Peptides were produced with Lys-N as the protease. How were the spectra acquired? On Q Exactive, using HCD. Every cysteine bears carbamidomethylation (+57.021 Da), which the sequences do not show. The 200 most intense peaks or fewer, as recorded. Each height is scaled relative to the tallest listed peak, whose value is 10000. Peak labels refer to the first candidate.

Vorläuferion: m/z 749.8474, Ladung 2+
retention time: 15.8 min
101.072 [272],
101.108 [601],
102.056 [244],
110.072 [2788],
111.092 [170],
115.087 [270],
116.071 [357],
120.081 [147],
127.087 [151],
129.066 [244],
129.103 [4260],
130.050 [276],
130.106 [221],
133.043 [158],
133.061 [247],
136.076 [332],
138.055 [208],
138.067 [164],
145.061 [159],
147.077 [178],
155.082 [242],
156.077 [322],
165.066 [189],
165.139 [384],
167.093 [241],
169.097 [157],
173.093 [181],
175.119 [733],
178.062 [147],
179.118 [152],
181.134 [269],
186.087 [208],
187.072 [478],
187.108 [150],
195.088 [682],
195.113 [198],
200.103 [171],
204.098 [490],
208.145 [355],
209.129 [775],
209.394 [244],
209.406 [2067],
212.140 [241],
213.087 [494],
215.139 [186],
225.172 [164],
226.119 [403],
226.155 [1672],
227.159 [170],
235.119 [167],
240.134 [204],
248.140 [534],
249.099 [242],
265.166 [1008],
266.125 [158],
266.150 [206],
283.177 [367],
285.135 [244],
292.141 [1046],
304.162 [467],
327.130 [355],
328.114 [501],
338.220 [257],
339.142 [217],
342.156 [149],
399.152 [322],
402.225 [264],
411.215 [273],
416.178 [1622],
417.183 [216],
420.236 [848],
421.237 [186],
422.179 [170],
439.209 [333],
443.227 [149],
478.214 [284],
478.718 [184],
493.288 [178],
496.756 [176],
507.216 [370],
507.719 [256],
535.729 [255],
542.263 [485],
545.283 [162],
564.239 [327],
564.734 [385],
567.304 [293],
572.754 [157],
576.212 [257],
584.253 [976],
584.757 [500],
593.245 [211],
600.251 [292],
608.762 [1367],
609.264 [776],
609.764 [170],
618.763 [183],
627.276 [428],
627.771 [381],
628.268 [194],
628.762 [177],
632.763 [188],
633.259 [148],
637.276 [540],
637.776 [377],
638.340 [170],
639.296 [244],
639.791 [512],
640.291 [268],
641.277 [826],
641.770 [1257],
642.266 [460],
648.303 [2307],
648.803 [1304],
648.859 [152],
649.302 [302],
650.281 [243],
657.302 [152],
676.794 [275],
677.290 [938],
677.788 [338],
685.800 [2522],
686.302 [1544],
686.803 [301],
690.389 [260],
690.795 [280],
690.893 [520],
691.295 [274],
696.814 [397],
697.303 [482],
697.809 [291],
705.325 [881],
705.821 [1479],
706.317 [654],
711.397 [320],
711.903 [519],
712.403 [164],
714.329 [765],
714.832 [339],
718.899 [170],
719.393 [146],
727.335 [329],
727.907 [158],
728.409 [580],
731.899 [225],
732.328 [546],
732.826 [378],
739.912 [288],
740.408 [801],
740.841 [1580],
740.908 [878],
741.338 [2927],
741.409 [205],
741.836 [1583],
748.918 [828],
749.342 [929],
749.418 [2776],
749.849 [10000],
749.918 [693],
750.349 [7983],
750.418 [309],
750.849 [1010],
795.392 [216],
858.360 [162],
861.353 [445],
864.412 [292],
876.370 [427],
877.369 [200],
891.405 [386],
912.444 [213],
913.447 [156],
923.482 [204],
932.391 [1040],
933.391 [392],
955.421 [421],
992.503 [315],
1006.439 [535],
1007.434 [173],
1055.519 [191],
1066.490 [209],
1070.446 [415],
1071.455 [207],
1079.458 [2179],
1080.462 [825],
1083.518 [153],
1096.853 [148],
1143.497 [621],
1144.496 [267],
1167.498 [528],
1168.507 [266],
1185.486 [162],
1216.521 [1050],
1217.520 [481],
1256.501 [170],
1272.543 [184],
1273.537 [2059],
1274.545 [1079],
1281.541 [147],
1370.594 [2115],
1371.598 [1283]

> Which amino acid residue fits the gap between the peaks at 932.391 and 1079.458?
Taking the difference yields 147.067, in agreement with phenylalanine (F), residue mass 147.068.

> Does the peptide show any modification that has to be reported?
No, there is none to report.

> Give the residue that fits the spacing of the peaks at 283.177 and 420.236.
Gap 137.059: histidine (H), residue mass 137.059.

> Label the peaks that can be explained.
101.108: a1, 102.056: imm(E), 110.072: imm(H), 120.081: imm(F), 127.087: int. PG-CO, 133.043: imm(C(cam)), 155.082: int. PG, 167.093: int. GH-CO, 186.087: y2-H2O, 187.072: y2-NH3, 195.088: int. GH, 204.098: y2, 208.145: b2-H2O, 209.129: b2-NH3, 213.087: int. PD, 226.155: b2, 227.159: b2 iso1, 265.166: b3-H2O, 266.150: b3-NH3, 283.177: b3, 285.135: int. HF, 292.141: int. PGH, 327.130: int. PDN, 342.156: int. GHF, 399.152: y4-NH3, 402.225: b4-H2O, 416.178: y4, 417.183: y4 iso1, 420.236: b4, 421.237: b4 iso1, 422.179: y7-H2O²⁺, 439.209: int. PGHF, 542.263: b9²⁺, 567.304: b5, 576.212: y5, 600.251: y10-NH3²⁺, 608.762: y10²⁺, 609.264: y10²⁺ iso1, 609.764: y10²⁺ iso2, 637.276: y11²⁺, 637.776: y11²⁺ iso1, 638.340: b6, 639.296: b11-H2O²⁺, 639.791: b11-NH3²⁺, 640.291: b11-NH3²⁺ iso1, 648.303: b11²⁺, 648.803: b11²⁺ iso1, 649.302: b11²⁺ iso2, 676.794: y12-H2O²⁺, 677.290: y12-NH3²⁺, 677.788: y12-NH3²⁺ iso1, 685.800: y12²⁺, 686.302: y12²⁺ iso1, 686.803: y12²⁺ iso2, 696.814: b12-NH3²⁺, 705.325: b12²⁺, 705.821: b12²⁺ iso1, 706.317: b12²⁺ iso2, 740.841: p-H2O²⁺, 741.338: p-NH3²⁺, 741.836: p-NH3²⁺ iso1, 749.849: p²⁺, 750.349: p²⁺ iso1, 750.849: p²⁺ iso2, 861.353: y7, 923.482: b8, 932.391: y8, 933.391: y8 iso1, 1055.519: a9, 1066.490: b9-NH3, 1079.458: y9, 1080.462: y9 iso1, 1083.518: b9, 1216.521: y10, 1217.520: y10 iso1, 1273.537: y11, 1274.545: y11 iso1, 1370.594: y12, 1371.598: y12 iso1

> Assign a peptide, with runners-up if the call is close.
KPGHFARECPDNA [high]

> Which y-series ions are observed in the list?
y2, y4, y5, y7, y8, y9, y10, y11 and y12.